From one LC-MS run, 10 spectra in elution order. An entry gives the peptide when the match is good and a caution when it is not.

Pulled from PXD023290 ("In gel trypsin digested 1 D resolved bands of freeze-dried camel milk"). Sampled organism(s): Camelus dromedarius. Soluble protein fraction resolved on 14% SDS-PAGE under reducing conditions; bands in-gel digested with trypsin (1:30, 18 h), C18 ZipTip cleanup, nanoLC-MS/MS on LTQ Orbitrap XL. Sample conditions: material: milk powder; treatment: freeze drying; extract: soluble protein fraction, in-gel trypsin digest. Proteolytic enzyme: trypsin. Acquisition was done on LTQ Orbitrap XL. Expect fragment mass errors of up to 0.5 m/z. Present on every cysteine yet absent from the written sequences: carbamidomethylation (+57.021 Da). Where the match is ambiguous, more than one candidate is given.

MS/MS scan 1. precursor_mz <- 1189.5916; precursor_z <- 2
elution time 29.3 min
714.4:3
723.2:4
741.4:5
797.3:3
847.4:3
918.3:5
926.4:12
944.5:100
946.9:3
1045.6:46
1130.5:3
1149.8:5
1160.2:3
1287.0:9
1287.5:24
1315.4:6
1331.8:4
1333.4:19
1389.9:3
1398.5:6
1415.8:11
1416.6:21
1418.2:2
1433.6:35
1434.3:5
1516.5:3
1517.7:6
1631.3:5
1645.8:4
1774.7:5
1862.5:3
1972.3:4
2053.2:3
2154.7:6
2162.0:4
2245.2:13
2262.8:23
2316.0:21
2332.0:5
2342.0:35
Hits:
1. NTATQSEETKELTPGAATTLEGK at M+1 (confidence 50%)
2. N(+0.98)TATQSEETKELTPGAATTLEGK (confidence 40%)
3. another sequence or form (confidence 10%)
Either deamidation, or the instrument picked a heavier isotope.
Ions assigned (best match):
714.4:3 = b7-H2O
723.2:4 = unknown
741.4:5 = unknown
797.3:3 = unknown
847.4:3 = y9
918.3:5 = unknown
926.4:12 = y10-H2O
944.5:100 = y10
946.9:3 = unknown
1045.6:46 = y11
1130.5:3 = unknown
1149.8:5 = unknown
1160.2:3 = unknown
1287.0:9 = unknown
1287.5:24 = y13
1315.4:6 = b12-NH3
1331.8:4 = unknown
1333.4:19 = unknown
1389.9:3 = unknown
1398.5:6 = y14-NH3
1415.8:11 = y14
1416.6:21 = b13-NH3
1418.2:2 = unknown
1433.6:35 = b13
1434.3:5 = unknown
1516.5:3 = unknown
1517.7:6 = unknown
1631.3:5 = unknown
1645.8:4 = y16
1774.7:5 = y17
1862.5:3 = unknown
1972.3:4 = unknown
2053.2:3 = unknown
2154.7:6 = unknown
2162.0:4 = y21
2245.2:13 = y22-H2O
2262.8:23 = y22
2316.0:21 = unknown
2332.0:5 = unknown
2342.0:35 = unknown

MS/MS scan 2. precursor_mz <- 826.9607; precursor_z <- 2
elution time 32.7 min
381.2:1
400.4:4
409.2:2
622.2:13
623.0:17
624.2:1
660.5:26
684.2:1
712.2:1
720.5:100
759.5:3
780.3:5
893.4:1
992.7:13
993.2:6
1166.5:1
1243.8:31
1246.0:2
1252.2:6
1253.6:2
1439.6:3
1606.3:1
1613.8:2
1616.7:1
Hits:
1. VLPVPQQMVPYPQR at M+1 (confidence 90%)
Ions assigned:
381.2:1 = unknown
400.4:4 = y3
409.2:2 = b4
622.2:13 = y10²⁺
623.0:17 = unknown
624.2:1 = unknown
660.5:26 = y5
684.2:1 = unknown
712.2:1 = unknown
720.5:100 = y12²⁺
759.5:3 = y6
780.3:5 = unknown
893.4:1 = unknown
992.7:13 = b9
993.2:6 = unknown
1166.5:1 = unknown
1243.8:31 = y10
1246.0:2 = unknown
1252.2:6 = unknown
1253.6:2 = unknown
1439.6:3 = y12
1606.3:1 = unknown
1613.8:2 = unknown
1616.7:1 = unknown

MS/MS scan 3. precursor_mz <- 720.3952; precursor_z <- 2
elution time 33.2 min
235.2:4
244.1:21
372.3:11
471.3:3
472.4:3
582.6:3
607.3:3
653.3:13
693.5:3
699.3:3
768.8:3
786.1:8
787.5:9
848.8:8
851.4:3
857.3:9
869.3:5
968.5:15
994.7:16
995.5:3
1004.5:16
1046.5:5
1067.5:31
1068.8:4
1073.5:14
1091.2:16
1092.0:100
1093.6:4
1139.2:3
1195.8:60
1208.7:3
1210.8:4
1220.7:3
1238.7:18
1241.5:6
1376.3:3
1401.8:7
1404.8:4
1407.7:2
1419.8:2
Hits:
1. SLFPHASEVVKPQ at M+1 (confidence 99%)
Ions assigned:
235.2:4 = unknown
244.1:21 = y2
372.3:11 = y3
471.3:3 = y4
472.4:3 = unknown
582.6:3 = unknown
607.3:3 = unknown
653.3:13 = b6
693.5:3 = unknown
699.3:3 = y6
768.8:3 = unknown
786.1:8 = unknown
787.5:9 = unknown
848.8:8 = unknown
851.4:3 = b8-H2O
857.3:9 = y8
869.3:5 = b8
968.5:15 = b9
994.7:16 = y9
995.5:3 = y9 iso1
1004.5:16 = unknown
1046.5:5 = unknown
1067.5:31 = b10
1068.8:4 = unknown
1073.5:14 = y10-H2O
1091.2:16 = unknown
1092.0:100 = y10
1093.6:4 = unknown
1139.2:3 = unknown
1195.8:60 = b11
1208.7:3 = unknown
1210.8:4 = unknown
1220.7:3 = y11-H2O
1238.7:18 = y11
1241.5:6 = unknown
1376.3:3 = unknown
1401.8:7 = unknown
1404.8:4 = unknown
1407.7:2 = unknown
1419.8:2 = unknown

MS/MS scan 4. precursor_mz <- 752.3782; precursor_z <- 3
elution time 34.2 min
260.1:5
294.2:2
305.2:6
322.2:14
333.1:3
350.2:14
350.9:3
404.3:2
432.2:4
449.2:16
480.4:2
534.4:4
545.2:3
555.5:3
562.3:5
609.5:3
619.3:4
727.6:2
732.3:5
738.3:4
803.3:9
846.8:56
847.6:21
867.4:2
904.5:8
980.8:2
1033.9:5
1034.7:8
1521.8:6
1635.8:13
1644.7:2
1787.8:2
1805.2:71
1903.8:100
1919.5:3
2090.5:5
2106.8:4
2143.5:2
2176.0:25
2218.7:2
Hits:
1. WYVIGLAGNAVNKEEEGEFK at M+2 (confidence 45%)
2. WYVIGLAGN(+0.98)AVNKEEEGEFK at M+1 (confidence 25%)
3. WYVIGLAGNAVN(+0.98)KEEEGEFK at M+1 (confidence 25%)
Either deamidation, or the instrument picked a heavier isotope.
Ions assigned (best match):
260.1:5 = unknown
294.2:2 = y2
305.2:6 = y5²⁺
322.2:14 = a2
333.1:3 = b2-NH3
350.2:14 = b2
350.9:3 = unknown
404.3:2 = unknown
432.2:4 = unknown
449.2:16 = b3
480.4:2 = y4
534.4:4 = a4
545.2:3 = unknown
555.5:3 = y9²⁺
562.3:5 = b4
609.5:3 = y5
619.3:4 = b5
727.6:2 = unknown
732.3:5 = b6
738.3:4 = y6
803.3:9 = b7
846.8:56 = y16²⁺
847.6:21 = unknown
867.4:2 = y7
904.5:8 = unknown
980.8:2 = b18²⁺
1033.9:5 = y19²⁺
1034.7:8 = unknown
1521.8:6 = y14
1635.8:13 = unknown
1644.7:2 = b15
1787.8:2 = unknown
1805.2:71 = y17
1903.8:100 = y18
1919.5:3 = unknown
2090.5:5 = unknown
2106.8:4 = b19
2143.5:2 = unknown
2176.0:25 = unknown
2218.7:2 = unknown

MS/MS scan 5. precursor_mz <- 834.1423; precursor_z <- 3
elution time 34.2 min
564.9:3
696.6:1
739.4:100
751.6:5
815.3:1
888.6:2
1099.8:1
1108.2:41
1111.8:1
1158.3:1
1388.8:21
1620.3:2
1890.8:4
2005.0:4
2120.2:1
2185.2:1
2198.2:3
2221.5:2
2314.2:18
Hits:
1. LAVPINNQFIPYPNYAKPVAIR at M+2 (confidence 60%)
2. LAVPIN(+0.98)NQFIPYPNYAKPVAIR at M+1 (confidence 15%)
3. LAVPINN(+0.98)QFIPYPNYAKPVAIR at M+1 (confidence 15%)
Either deamidation, or the instrument picked a heavier isotope.
Ions assigned (best match):
564.9:3 = y10²⁺
696.6:1 = unknown
739.4:100 = y19³⁺
751.6:5 = y13²⁺
815.3:1 = unknown
888.6:2 = unknown
1099.8:1 = unknown
1108.2:41 = y19²⁺
1111.8:1 = unknown
1158.3:1 = unknown
1388.8:21 = y12
1620.3:2 = unknown
1890.8:4 = y16
2005.0:4 = y17
2120.2:1 = unknown
2185.2:1 = unknown
2198.2:3 = y19-NH3
2221.5:2 = unknown
2314.2:18 = y20

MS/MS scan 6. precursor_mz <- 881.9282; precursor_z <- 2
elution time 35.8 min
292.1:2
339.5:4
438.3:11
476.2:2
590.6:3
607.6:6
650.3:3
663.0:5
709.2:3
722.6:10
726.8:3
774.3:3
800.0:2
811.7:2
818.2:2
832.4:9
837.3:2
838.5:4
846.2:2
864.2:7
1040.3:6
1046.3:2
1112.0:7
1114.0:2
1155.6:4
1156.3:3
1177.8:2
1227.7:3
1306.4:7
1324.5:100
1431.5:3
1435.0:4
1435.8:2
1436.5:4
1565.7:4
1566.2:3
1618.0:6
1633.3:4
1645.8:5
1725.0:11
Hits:
1. VPLQPDFQDDQFQGK at M+1 (confidence 99%)
Ions assigned:
292.1:2 = unknown
339.5:4 = unknown
438.3:11 = b4
476.2:2 = unknown
590.6:3 = unknown
607.6:6 = y5
650.3:3 = b6
663.0:5 = y11²⁺
709.2:3 = unknown
722.6:10 = y6
726.8:3 = y12²⁺
774.3:3 = unknown
800.0:2 = unknown
811.7:2 = unknown
818.2:2 = unknown
832.4:9 = unknown
837.3:2 = y7
838.5:4 = unknown
846.2:2 = unknown
864.2:7 = unknown
1040.3:6 = b9
1046.3:2 = unknown
1112.0:7 = unknown
1114.0:2 = unknown
1155.6:4 = b10
1156.3:3 = unknown
1177.8:2 = unknown
1227.7:3 = y10
1306.4:7 = unknown
1324.5:100 = y11
1431.5:3 = unknown
1435.0:4 = unknown
1435.8:2 = unknown
1436.5:4 = unknown
1565.7:4 = y13
1566.2:3 = unknown
1618.0:6 = unknown
1633.3:4 = unknown
1645.8:5 = y14-NH3
1725.0:11 = unknown

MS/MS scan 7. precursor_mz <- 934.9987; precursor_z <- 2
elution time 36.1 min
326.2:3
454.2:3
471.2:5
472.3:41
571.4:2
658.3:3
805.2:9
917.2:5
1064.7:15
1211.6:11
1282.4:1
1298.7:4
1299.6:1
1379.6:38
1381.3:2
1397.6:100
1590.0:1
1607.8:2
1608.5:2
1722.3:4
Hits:
1. SLGLTDNHIIFSVPIDQ (confidence 90%)
Ions assigned:
326.2:3 = unknown
454.2:3 = unknown
471.2:5 = unknown
472.3:41 = b5 or y4
571.4:2 = y5
658.3:3 = y6
805.2:9 = y7
917.2:5 = unknown
1064.7:15 = b10
1211.6:11 = b11
1282.4:1 = unknown
1298.7:4 = b12
1299.6:1 = b12 iso1
1379.6:38 = b13-H2O or y12-H2O
1381.3:2 = unknown
1397.6:100 = y12
1590.0:1 = b15-H2O
1607.8:2 = b15
1608.5:2 = unknown
1722.3:4 = unknown

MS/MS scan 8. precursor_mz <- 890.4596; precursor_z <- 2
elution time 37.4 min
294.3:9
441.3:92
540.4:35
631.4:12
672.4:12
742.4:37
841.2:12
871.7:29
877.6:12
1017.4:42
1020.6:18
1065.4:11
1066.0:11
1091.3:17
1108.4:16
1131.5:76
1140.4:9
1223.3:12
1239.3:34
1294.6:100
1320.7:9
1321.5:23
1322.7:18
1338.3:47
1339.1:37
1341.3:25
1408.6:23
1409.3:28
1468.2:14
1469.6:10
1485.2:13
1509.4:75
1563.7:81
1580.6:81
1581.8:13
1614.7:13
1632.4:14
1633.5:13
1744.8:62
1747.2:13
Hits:
1. VVATNYNQFAMVFFK at M+1 (confidence 99%)
Ions assigned:
294.3:9 = y2
441.3:92 = y3
540.4:35 = y4
631.4:12 = b6-NH3
672.4:12 = unknown
742.4:37 = y6
841.2:12 = unknown
871.7:29 = unknown
877.6:12 = unknown
1017.4:42 = y8
1020.6:18 = unknown
1065.4:11 = unknown
1066.0:11 = unknown
1091.3:17 = b10-NH3
1108.4:16 = b10
1131.5:76 = y9
1140.4:9 = unknown
1223.3:12 = unknown
1239.3:34 = b11
1294.6:100 = y10
1320.7:9 = b12-H2O
1321.5:23 = b12-NH3
1322.7:18 = unknown
1338.3:47 = b12
1339.1:37 = unknown
1341.3:25 = unknown
1408.6:23 = y11
1409.3:28 = unknown
1468.2:14 = unknown
1469.6:10 = unknown
1485.2:13 = unknown
1509.4:75 = y12
1563.7:81 = y13-NH3
1580.6:81 = y13
1581.8:13 = y13 iso1
1614.7:13 = b14-H2O
1632.4:14 = unknown
1633.5:13 = unknown
1744.8:62 = unknown
1747.2:13 = unknown

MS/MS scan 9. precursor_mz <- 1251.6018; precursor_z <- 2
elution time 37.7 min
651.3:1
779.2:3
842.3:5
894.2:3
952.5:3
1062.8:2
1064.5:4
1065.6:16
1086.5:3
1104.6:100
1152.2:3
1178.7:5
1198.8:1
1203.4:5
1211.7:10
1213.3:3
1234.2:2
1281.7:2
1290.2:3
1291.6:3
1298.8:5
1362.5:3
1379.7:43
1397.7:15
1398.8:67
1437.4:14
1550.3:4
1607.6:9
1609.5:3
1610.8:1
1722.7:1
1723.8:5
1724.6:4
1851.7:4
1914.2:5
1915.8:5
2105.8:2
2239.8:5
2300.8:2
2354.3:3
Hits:
1. SLGLTDNHIIFSVPIDQCIDDE at M+1 (confidence 95%)
Ions assigned:
651.3:1 = y5
779.2:3 = y6
842.3:5 = unknown
894.2:3 = y7
952.5:3 = unknown
1062.8:2 = unknown
1064.5:4 = b10
1065.6:16 = y18²⁺
1086.5:3 = y9-H2O
1104.6:100 = y9
1152.2:3 = unknown
1178.7:5 = unknown
1198.8:1 = unknown
1203.4:5 = y10
1211.7:10 = b11
1213.3:3 = unknown
1234.2:2 = unknown
1281.7:2 = b12-NH3
1290.2:3 = unknown
1291.6:3 = unknown
1298.8:5 = b12
1362.5:3 = unknown
1379.7:43 = b13-H2O
1397.7:15 = b13
1398.8:67 = unknown
1437.4:14 = y12
1550.3:4 = unknown
1607.6:9 = b15
1609.5:3 = unknown
1610.8:1 = unknown
1722.7:1 = unknown
1723.8:5 = unknown
1724.6:4 = unknown
1851.7:4 = unknown
1914.2:5 = unknown
1915.8:5 = unknown
2105.8:2 = b19-H2O
2239.8:5 = unknown
2300.8:2 = unknown
2354.3:3 = unknown

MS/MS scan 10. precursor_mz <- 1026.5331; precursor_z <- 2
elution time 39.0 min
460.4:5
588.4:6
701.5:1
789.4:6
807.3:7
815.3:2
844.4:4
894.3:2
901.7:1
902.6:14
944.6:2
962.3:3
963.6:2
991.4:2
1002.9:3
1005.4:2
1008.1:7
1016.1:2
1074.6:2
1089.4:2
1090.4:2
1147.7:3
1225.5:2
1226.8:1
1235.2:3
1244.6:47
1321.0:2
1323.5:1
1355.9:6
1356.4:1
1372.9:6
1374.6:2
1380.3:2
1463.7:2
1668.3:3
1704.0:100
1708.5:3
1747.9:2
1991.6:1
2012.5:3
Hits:
1. TFVPSFQPGQFNLGNIER at M+1 (confidence 99%)
Ions assigned:
460.4:5 = unknown
588.4:6 = y5
701.5:1 = y6
789.4:6 = b7-H2O
807.3:7 = b7
815.3:2 = unknown
844.4:4 = unknown
894.3:2 = unknown
901.7:1 = unknown
902.6:14 = unknown
944.6:2 = unknown
962.3:3 = y8
963.6:2 = unknown
991.4:2 = unknown
1002.9:3 = unknown
1005.4:2 = unknown
1008.1:7 = unknown
1016.1:2 = unknown
1074.6:2 = unknown
1089.4:2 = unknown
1090.4:2 = y9
1147.7:3 = y10
1225.5:2 = unknown
1226.8:1 = y11-H2O
1235.2:3 = unknown
1244.6:47 = y11
1321.0:2 = unknown
1323.5:1 = unknown
1355.9:6 = y12-NH3
1356.4:1 = unknown
1372.9:6 = y12
1374.6:2 = unknown
1380.3:2 = unknown
1463.7:2 = b13
1668.3:3 = unknown
1704.0:100 = y15
1708.5:3 = unknown
1747.9:2 = b16
1991.6:1 = unknown
2012.5:3 = unknown